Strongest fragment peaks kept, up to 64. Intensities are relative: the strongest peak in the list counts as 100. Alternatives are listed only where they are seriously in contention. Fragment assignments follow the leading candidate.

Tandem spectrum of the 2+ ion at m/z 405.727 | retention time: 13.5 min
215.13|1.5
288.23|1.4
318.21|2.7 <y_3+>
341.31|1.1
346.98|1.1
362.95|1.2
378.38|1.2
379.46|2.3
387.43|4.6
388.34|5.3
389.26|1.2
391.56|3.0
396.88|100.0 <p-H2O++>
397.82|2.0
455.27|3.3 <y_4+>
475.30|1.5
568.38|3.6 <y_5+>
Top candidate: ELIHGNK
Probability: 98%
Modified residues: none | Monoisotopic mass: 809.4396 Da | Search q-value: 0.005 | Stretches of unproven order: E1-L2, G5-K7

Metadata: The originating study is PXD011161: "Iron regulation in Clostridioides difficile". Species: Clostridioides difficile 050-P50-2011. Sample details: material: cells (cytoplasmic proteome); genotype: wild type; treatment: high iron; dose: 15 µM iron; time: exponential growth phase; medium: Clostridium difficile minimal medium (CDMM). Digestion enzyme: trypsin. Spectra from LTQ Orbitrap Elite, fragmentation method CID. MS2 resolution: low (0.5 m/z tolerance).